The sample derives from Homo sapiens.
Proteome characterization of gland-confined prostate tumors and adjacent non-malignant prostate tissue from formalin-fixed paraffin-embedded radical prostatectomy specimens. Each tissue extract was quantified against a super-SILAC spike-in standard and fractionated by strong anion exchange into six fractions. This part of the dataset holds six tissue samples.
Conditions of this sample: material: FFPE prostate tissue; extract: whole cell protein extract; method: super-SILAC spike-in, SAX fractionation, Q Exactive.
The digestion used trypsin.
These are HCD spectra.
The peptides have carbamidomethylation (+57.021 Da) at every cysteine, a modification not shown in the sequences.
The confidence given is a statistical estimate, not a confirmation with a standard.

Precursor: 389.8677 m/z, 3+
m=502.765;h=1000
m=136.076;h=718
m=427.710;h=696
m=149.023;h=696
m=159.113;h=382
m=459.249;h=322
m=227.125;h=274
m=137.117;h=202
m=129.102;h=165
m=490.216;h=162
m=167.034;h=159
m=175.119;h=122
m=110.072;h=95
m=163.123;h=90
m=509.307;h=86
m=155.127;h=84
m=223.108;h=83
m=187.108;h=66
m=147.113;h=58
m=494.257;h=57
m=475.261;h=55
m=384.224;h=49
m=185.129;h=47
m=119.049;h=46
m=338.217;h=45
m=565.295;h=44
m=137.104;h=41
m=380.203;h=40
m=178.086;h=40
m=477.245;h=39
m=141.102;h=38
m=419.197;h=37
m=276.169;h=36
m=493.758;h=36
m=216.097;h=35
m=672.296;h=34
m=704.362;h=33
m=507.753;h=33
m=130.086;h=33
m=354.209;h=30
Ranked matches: {"YSGRTQAQTR": 0.99}
Molecular formula: C47H78N18O17 | Calculated mass: 1166.5792 Da | Intensity explained: 39% | Residues the ladder does not order: G3-R4, T5-Q6, A7-Q8
Ion assignments: 136.076: imm Y, 175.119: y1, 223.108: a2, 276.169: y2, 459.249: y8^2, 475.261: y4, 493.758: y9-H2O^2, 494.257: y9-NH3^2, 502.765: y9^2, 704.362: y6